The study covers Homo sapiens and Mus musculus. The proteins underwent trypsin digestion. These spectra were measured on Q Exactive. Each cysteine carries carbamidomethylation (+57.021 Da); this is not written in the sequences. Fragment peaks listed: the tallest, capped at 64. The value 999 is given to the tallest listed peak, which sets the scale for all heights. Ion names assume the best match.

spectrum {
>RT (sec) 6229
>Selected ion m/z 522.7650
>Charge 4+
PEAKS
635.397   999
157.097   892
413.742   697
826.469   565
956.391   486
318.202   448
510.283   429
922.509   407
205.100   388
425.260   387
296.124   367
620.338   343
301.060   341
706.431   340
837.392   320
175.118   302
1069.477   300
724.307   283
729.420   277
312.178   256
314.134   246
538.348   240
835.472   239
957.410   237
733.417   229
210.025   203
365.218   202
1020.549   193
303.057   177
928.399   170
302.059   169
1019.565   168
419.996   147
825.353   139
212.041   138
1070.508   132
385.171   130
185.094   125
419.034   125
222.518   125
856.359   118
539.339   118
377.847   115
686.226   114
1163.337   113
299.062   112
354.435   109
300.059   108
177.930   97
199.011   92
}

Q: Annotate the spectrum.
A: 175.118 [y1 +R], 312.178 [y2 +H], 425.260 [y3 +L], 538.348 [y4 +L], 635.397 [y5 +P], 318.202 [y5 2+], 706.431 [y6 +A], 835.472 [y7 +E], 922.509 [y8 +S], 1019.565 [y9 +P], 510.283 [y9 2+], 724.307 [b6], 825.353 [b7 +T], 956.391 [b8 +M], 1069.477 [b9 +I], 205.100 [a2], 928.399 [a8], 296.124 [internal-PSE-H2O], 314.134 [internal-PSE], 385.171 [internal-PSEA]

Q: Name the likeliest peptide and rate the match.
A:
1) TMDYRGTMIPSEAPLLHR (0.99)

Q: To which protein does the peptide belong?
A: Large ribosomal subunit protein uL24m (MRPL24, Q96A35, Homo sapiens), residues 101 to 118.

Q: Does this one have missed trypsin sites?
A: 1 altogether: after R5.

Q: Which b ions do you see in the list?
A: b6, b7, b8 and b9.